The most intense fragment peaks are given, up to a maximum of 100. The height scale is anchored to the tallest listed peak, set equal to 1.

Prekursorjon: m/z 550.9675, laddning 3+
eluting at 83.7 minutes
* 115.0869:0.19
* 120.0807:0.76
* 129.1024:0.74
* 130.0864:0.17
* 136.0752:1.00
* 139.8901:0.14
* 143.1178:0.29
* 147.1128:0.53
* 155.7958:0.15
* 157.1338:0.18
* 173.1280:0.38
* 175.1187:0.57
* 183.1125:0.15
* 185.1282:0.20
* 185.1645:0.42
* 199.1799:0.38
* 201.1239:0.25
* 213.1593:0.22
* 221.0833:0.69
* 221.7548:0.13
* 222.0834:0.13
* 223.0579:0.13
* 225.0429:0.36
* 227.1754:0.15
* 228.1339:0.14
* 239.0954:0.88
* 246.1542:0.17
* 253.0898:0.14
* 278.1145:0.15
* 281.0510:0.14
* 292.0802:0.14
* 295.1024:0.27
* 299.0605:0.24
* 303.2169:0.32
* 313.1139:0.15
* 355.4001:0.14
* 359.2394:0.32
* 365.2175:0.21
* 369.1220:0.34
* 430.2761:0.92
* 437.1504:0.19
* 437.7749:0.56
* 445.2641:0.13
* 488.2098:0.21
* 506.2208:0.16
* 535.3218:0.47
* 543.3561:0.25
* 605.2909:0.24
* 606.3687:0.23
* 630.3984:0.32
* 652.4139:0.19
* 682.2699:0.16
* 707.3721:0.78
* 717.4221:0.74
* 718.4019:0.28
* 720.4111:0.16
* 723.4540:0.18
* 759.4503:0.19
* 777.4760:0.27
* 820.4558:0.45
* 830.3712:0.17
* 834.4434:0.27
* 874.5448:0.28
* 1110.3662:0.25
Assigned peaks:
- 147.11: y1+ +K
- 365.22: y3+ +AF
- 183.11: y3++
- 535.32: y5+ +GI
- 606.37: y6+ +A
- 720.41: y7+ +N
- 834.44: y8+ +N
- 278.11: b3+ +YGG
- 506.22: b5+ +LD
- 605.29: b6+ +V
- 129.10: y1-H2O+
- 130.09: y1-NH3+
- 488.21: b5-H2O+
- 228.13: int(GGL)
- 120.08: imm F
- 136.08: imm Y
Possible sequences:
- YGGLDVLVNNAGIAFK [very strong]
Precursor mass error: +1.8 ppm; Intensity explained: 28%; Backbone bonds with an ion: 9 of 15; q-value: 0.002; Neutral mass: 1649.881 Da; Order not shown by the fragments: Y1-G3, L4-D5, L7-V8, G12-I13, A14-F15

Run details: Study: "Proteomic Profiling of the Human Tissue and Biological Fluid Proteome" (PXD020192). The sample was sourced from Homo sapiens. The sample: material: frontal cortex; clinical group: normal. The proteins were cleaved with trypsin. The mass spectrometer used was Q Exactive HF, with HCD as the fragmentation method.